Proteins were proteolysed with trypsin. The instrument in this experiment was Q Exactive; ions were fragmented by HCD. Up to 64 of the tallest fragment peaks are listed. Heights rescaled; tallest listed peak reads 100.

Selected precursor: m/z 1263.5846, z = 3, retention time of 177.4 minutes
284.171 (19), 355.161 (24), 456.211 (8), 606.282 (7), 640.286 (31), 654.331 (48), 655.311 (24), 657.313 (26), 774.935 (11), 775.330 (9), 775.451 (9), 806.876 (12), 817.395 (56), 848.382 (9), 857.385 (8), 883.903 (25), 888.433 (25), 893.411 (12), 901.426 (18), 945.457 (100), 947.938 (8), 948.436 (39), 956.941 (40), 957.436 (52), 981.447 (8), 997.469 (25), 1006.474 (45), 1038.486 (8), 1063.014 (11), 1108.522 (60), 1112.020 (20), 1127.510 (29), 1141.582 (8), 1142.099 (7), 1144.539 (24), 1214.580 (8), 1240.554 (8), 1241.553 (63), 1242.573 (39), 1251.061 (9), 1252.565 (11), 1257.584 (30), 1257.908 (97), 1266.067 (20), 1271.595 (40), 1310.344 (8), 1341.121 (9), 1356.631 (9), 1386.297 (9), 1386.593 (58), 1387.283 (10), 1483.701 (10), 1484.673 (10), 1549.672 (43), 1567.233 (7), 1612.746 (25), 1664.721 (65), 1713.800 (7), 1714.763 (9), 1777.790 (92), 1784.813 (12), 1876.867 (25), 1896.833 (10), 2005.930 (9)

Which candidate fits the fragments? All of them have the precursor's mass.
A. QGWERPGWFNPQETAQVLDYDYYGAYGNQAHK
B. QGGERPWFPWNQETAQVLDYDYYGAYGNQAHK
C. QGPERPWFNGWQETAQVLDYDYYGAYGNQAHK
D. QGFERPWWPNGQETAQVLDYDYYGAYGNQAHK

Select A (QGWERPGWFNPQETAQVLDYDYYGAYGNQAHK).

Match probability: 0.99
Fragment assignments:
y2 284.171
y6 654.331
y7 817.395
y8 888.433
y9 945.457
y10 1108.522
y11 1271.595
y12 1386.593
y13 1549.672
y13++ 775.330
y14 1664.721
y15 1777.790
y16 1876.867
y18++ 1038.486
y22++ 1266.067
b5 657.313
b8 997.469
b9 1144.539
b12 1483.701
b13 1612.746
b13++ 806.876
b14 1713.800
b14++ 857.385
b15 1784.813
b16++ 956.941
b17++ 1006.474
b18++ 1063.014
b22++ 1341.121
b5-NH3 640.286
b9-NH3 1127.510
b10-H2O 1240.554
b10-NH3 1241.553
b14-H2O++ 848.382
b15-H2O++ 883.903
b16-H2O++ 947.938
b16-NH3++ 948.436
b19-NH3++ 1112.020
b21-NH3++ 1251.061
precursor-H2O+++ 1257.584
precursor-NH3+++ 1257.908
internal-PQE 355.161
internal-PQET 456.211
internal-PQETAQ 655.311
b16++ isotope 957.436